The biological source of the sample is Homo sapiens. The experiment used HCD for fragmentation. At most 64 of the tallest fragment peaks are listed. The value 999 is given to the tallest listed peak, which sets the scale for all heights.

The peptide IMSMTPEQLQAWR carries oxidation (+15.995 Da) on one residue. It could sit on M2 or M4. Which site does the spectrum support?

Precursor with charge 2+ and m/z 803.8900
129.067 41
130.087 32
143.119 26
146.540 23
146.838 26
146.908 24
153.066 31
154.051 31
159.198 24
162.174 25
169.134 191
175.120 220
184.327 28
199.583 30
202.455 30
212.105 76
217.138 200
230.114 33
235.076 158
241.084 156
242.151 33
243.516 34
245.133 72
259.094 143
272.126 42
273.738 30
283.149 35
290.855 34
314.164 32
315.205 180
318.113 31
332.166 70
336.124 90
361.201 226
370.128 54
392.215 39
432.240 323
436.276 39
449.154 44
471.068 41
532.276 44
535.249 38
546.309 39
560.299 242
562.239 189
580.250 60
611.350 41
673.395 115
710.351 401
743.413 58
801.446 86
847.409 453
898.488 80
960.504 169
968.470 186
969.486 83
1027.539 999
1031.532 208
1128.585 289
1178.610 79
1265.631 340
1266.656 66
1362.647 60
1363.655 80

The peptide is IMSM[+15.9949]TPEQLQAWR; the site is M4. There is a fit between b_2+ at 245.133, b_3+ at 332.166 and y_11+ at 1362.647 and M4, and none between b_2+ at 245.133, b_3+ at 332.166 and y_11+ at 1362.647 and M2.

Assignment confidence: 99%
Fragment assignments: {"175.120": "y_1+", "217.138": "a_2+", "235.076": "internal SM[+15.9949]", "242.151": "internal QL", "245.133": "b_2+", "318.113": "internal SM[+15.9949]T-H2O", "332.166": "b_3+", "336.124": "internal SM[+15.9949]T", "361.201": "y_2+", "432.240": "y_3+", "560.299": "y_4+", "562.239": "b_5-H2O+", "580.250": "b_5+", "801.446": "y_6+", "1027.539": "y_8+", "1128.585": "y_9+", "1362.647": "y_11+", "1363.655": "y_11+ iso1"}
Likely co-fragmented peptide: ATGISFAIHGNFSGTK, charge 2, m/z 804.42; its peaks: b_3+ 230.114, y_4+ 392.215, y_7+ 710.351, y_8+ 847.409, b_9+ 898.488, y_10+ 1031.532, y_11+ 1178.610, y_12+ 1265.631